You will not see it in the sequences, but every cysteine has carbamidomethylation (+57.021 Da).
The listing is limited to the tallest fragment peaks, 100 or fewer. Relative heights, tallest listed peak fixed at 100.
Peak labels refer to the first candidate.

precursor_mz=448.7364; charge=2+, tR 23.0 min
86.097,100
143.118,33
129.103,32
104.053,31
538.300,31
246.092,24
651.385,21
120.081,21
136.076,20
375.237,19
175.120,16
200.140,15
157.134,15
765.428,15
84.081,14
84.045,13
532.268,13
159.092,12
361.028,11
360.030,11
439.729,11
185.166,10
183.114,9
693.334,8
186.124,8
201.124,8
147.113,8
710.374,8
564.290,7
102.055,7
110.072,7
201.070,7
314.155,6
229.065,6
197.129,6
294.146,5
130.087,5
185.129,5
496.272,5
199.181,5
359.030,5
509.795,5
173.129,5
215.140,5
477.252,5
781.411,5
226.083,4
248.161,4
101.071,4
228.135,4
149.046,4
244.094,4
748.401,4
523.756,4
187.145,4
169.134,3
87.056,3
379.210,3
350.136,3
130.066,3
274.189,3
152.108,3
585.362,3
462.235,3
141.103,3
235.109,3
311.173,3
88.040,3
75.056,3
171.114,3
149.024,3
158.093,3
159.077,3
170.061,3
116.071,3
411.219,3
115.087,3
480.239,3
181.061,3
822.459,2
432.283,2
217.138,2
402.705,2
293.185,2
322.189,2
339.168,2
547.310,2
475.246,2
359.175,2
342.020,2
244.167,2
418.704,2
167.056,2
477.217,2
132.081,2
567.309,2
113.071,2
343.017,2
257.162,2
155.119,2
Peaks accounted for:
175.120  y1 +R
274.189  y2 +V
375.237  y3 +T
538.300  y4 +Y
651.385  y5 +I
765.428  y6 +N
246.092  b2 +MN
359.175  b3 +I
158.093  y1-NH3
257.162  y2-NH3
748.401  y6-NH3
229.065  b2-NH3
439.729  prec-H2O(2+)
86.097  L/I immonium
87.056  N immonium
104.053  M immonium
136.076  Y immonium
First choice: MNIYTVR
Conf.: 0.99
Modified residues: none | Elemental formula: C39H65N11O11S

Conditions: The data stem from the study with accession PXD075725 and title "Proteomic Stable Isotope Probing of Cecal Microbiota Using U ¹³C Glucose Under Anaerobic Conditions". Sample conditions: organism: mouse cecal microbiota; treatment: 100% U-13C glucose labelling; medium: deoxygenated M9 medium with 0.3 g/L sodium thioglycolate; setting: anaerobic incubation. For digestion, trypsin was used. These are HCD spectra acquired on Orbitrap Fusion Lumos.